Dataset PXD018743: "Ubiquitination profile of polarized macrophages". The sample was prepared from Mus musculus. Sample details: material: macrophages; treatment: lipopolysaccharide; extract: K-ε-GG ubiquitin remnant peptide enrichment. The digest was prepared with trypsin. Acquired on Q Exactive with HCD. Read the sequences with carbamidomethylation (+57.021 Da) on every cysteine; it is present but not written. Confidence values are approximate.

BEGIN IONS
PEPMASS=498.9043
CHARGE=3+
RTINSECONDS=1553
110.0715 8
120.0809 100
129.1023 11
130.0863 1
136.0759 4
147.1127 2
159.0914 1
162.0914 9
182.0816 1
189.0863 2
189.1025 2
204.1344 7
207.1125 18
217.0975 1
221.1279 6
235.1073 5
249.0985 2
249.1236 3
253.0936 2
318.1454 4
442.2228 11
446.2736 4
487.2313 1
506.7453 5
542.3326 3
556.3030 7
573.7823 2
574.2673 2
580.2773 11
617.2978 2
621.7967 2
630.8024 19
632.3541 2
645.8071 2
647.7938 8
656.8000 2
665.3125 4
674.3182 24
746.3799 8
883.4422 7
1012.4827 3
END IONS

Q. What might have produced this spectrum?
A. FSTFEHDGQK[GG]GK (secure)

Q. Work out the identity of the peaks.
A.
110.0715 immonium H
120.0809 immonium F
129.1023 y_1-H2O
130.0863 y_1-NH3
147.1127 y_1
189.0863 int(ST)
204.1344 y_2
207.1125 a_2
217.0975 b_2-H2O
221.1279 int(TF-CO)
235.1073 b_2
249.1236 int(TF)
253.0936 int(HD)
318.1454 b_3-H2O
442.2228 y_7++
446.2736 y_3
506.7453 y_8++
580.2773 y_9++
621.7967 y_10-H2O++
630.8024 y_10++
665.3125 y_11-H2O++
674.3182 y_11++
746.3799 y_6
883.4422 y_7
1012.4827 y_8